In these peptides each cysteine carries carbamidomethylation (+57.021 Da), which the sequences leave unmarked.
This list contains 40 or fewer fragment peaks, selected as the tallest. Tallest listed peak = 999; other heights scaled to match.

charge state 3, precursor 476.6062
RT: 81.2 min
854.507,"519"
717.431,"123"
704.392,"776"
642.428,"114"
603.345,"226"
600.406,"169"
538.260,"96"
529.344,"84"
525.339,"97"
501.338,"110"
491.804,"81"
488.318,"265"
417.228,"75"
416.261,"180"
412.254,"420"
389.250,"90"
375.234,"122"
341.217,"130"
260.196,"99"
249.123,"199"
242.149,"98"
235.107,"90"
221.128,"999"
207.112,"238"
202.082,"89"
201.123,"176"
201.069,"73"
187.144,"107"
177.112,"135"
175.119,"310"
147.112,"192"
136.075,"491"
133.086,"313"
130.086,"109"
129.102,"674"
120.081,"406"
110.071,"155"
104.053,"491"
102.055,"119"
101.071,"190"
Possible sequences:
  MNSIKPDLIQLR (confidence 0.80)
  MNSLKPDLIQLR (confidence 0.15)
These differ only by I and L, which have the same mass.
Peak assignments (first sequence): {"y1": 175.119, "y3": 416.261, "y4": 529.344, "y5": 642.428, "y7": 854.507, "y8^2+": 491.804, "immonium Q": 101.071, "immonium M": 104.053}

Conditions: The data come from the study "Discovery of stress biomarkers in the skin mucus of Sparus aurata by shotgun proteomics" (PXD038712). The sample was prepared from Sparus aurata. Proteolysis was carried out with trypsin. Measured on Q Exactive.